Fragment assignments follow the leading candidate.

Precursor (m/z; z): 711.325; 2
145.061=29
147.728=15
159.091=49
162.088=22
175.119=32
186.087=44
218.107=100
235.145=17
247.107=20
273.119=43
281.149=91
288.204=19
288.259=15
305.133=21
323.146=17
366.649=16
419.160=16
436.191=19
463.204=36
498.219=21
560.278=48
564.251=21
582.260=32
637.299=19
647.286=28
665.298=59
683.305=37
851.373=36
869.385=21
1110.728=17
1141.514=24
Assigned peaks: y2 281.149, b2 186.087, b3 323.146, b6 582.260, b7 683.305, b8 869.385, b11 1141.514, b3-H2O 305.133, b5-H2O 463.204, b6-H2O 564.251, b7-H2O 665.298, b8-H2O 851.373, b10-H2O++ 498.219, internal-SG 145.061, internal-SGQ 273.119, Imm-W 159.091
Interpretation: NAHSATTWSGQYV, probability 0.99
PTMs: none; Formula: C62H88N18O21; Calculated monoisotopic mass: 1420.6371 Da; Explained intensity: 59%; Bonds covered: 6 of 12; Source protein: Streptavidin (P22629); Location: 109-121; Species: Streptomyces avidinii; Measured neutral mass: 1420.635 Da; Residues whose order the peaks leave open: N1-A2, S4-T6, S9-Q11, Y12-V13

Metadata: Organism of origin: Homo sapiens. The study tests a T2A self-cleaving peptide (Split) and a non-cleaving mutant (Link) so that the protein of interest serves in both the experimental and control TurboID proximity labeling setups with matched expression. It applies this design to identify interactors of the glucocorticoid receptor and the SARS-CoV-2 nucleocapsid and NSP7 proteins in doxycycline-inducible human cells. Experimental condition: material: cells; extract: streptavidin pull-down of biotinylated proteins. The digestion used trypsin. Source instrument: Q Exactive HF. The peak lists were processed by MaxQuant, which moves fragments of known charge to their 1+ m/z.